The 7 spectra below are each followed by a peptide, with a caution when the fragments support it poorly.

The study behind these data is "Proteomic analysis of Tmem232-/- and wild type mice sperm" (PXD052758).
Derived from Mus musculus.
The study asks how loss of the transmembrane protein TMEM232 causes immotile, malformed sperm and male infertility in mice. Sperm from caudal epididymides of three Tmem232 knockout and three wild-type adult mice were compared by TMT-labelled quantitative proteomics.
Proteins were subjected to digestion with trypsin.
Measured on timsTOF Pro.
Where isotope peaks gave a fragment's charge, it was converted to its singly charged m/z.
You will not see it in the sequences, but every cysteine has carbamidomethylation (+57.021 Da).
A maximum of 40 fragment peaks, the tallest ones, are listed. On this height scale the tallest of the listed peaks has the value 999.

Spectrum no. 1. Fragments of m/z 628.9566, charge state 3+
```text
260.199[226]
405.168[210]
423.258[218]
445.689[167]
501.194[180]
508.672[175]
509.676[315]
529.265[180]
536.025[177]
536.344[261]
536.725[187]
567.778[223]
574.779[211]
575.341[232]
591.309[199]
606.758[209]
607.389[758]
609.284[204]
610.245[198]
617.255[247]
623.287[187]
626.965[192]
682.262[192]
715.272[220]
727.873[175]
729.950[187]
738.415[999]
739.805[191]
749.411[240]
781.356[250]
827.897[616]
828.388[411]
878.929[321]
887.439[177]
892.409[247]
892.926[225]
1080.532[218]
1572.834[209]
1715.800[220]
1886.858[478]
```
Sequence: TECN[Deamidated]HYNNIMALYLK (tentative); or TECNHYNN[Deamidated]IMALYLK (doubtful); or TECNHYN[Deamidated]NIMALYLK (doubtful)
Observed mass: 1883.848 Da
Peak annotations (first sequence):
738.42 y6
607.39 y5
827.90 y13^2
536.34 y4
892.41 y14^2
260.20 y2
423.26 y3
623.29 p-17^3
508.67 b8-18^2

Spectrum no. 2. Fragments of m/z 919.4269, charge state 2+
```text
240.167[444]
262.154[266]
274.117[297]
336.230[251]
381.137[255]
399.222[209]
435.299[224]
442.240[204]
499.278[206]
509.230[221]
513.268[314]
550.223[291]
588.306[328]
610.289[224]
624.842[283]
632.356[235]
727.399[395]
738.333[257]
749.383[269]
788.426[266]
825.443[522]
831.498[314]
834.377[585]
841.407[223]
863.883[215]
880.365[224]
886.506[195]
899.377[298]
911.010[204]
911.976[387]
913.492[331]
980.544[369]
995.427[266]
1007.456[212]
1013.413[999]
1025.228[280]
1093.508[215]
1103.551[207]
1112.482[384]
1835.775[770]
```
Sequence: LGPVDMLVN[Deamidated]CAGTSMSGK (tentative)
Observed mass: 1836.839 Da
Peak annotations:
1013.41 y10
834.38 y16^2
825.44 b8
240.17 a3
1112.48 y11
738.33 y8
610.29 y6
880.37 y9-18
509.23 y5

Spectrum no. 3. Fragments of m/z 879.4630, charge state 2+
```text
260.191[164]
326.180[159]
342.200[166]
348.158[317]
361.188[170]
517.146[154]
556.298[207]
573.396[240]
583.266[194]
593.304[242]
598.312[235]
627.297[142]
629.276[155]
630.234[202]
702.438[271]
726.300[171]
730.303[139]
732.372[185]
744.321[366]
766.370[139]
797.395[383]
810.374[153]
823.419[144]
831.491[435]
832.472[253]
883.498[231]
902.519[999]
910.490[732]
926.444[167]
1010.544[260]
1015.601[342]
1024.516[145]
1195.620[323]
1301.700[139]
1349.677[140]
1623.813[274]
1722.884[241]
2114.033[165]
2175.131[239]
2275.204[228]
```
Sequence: LLDDN[Deamidated]GNIAEELSILK (fairly confident)
Monoisotopic mass: 1756.9095 Da
Observed mass: 1756.911 Da
Order not shown by the fragments: N5-G6, A9-E10, L12-K16
Peak annotations:
902.52 y8
1015.60 y9
702.44 y6
573.40 y5
726.30 b7-17
342.20 b3
629.28 b6
766.37 y14^2
1301.70 y12

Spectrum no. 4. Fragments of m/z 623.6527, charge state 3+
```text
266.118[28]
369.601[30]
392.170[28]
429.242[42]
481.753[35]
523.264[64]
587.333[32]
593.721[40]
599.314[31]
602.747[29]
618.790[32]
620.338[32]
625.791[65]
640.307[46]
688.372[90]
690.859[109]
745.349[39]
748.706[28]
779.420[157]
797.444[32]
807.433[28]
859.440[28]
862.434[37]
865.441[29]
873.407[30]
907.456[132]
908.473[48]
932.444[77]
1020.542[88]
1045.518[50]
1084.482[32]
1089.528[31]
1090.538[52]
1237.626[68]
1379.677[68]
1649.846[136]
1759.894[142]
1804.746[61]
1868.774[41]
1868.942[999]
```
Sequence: HT[Dehydrated]GVIPTHHQFITNER (doubtful)
Observed mass: 1867.936 Da
Peak annotations:
1868.94 p
779.42 y6
907.46 y7
688.37 b7
1237.63 b11
1379.68 y11
1090.54 b10
481.75 b9^2
587.33 b6
807.43 b8-18

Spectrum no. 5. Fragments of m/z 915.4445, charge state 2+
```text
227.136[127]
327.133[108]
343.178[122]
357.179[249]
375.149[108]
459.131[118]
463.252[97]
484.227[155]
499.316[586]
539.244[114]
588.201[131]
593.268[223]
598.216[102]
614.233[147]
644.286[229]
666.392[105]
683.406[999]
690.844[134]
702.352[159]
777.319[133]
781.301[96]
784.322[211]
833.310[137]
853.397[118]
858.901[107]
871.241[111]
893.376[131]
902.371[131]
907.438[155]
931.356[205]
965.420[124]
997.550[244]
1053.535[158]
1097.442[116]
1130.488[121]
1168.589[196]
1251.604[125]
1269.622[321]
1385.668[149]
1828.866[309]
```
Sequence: LSSSADTN[Deamidated]GNAQPSPLAAK (leaning); or LSSSADTNGN[Deamidated]AQPSPLAAK (doubtful)
Observed mass: 1828.874 Da
Peak annotations (first sequence):
683.41 y7
499.32 y5
1269.62 y13
357.18 b4-18
644.29 b7-18
931.36 b10-17
1168.59 y12
777.32 b8
1251.60 y13-18
375.15 int. SADT
858.90 y18^2
666.39 y7-17

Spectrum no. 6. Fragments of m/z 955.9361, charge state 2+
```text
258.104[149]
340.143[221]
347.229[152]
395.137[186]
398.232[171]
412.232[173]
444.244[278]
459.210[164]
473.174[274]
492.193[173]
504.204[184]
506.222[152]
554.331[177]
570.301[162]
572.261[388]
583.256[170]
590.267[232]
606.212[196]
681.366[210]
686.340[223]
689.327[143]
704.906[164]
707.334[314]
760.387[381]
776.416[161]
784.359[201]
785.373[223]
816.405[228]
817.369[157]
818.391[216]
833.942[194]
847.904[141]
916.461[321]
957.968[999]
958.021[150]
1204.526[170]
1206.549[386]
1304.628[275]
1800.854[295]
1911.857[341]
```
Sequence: MFETVVECVMLCHGAK (tentative)
Observed mass: 1909.858 Da
Peak annotations:
572.26 y5
707.33 b6
590.27 b5-18
818.39 b7-18
412.23 y4
1204.53 y10
689.33 b6-18

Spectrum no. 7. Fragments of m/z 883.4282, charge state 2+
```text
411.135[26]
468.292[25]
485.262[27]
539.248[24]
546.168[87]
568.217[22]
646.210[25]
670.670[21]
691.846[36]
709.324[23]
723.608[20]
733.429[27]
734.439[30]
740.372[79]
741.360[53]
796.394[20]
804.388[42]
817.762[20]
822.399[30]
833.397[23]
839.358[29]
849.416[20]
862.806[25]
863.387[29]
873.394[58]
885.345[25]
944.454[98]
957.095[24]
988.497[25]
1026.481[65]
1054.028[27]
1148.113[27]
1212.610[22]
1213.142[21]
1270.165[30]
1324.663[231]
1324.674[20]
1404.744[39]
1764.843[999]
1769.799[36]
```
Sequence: TGPEGPP[Oxidation]GLGFP[Oxidation]GPP[Oxidation]GQR (doubtful)
Observed mass: 1764.842 Da
Peak annotations:
1324.66 y13
944.45 y9
740.37 y7
1026.48 b11
804.39 y16^2
822.40 b9
539.25 b6
709.32 b8